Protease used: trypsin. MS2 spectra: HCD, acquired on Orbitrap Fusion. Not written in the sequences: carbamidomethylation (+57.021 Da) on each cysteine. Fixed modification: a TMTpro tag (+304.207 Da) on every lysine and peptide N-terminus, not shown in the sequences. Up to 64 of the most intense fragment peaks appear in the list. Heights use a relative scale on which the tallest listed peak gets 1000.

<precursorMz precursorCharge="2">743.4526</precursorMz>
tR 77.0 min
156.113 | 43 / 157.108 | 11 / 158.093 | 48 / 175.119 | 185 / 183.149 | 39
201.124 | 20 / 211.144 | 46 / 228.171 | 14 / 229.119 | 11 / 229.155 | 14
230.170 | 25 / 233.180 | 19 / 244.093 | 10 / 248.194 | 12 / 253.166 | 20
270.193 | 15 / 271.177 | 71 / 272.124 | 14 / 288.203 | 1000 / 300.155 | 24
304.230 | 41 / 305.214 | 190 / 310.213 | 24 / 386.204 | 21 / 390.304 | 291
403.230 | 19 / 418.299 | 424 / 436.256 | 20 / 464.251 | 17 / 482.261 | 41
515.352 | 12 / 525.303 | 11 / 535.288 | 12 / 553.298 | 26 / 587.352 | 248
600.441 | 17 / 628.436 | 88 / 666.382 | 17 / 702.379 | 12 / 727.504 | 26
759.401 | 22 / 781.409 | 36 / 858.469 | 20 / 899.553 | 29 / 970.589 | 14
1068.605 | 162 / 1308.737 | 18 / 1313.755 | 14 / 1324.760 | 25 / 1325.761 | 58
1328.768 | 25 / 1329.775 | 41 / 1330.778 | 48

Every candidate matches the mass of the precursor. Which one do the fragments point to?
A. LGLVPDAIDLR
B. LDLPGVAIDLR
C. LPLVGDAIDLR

Option C. The matched b and y ions number 9 for A, 8 for B and 14 for C.

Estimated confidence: very strong
Ion assignments: y2 at 288.20; b1 at 418.30; a1 at 390.30; y5 at 587.35; cleaved tag at 305.21; y1 at 175.12; y10 at 1068.61; b3 at 628.44; y2-NH3 at 271.18; y1-NH3 at 158.09; internal-PL at 211.14; internal-PLVGD at 482.26; internal-PL-CO at 183.15; b6 at 899.55; internal-PLVGDA at 553.30; b4 at 727.50; internal-DAI at 300.16; internal-PLV at 310.21; y7 at 759.40; y3-NH3 at 386.20; internal-ID-CO at 201.12; y8 at 858.47; y3 at 403.23; a3 at 600.44; y2-H2O at 270.19; b7 at 970.59; internal-VGD at 272.12; y6 at 702.38; b2 at 515.35; internal-ID at 229.12; y1-H2O at 157.11; internal-GDA at 244.09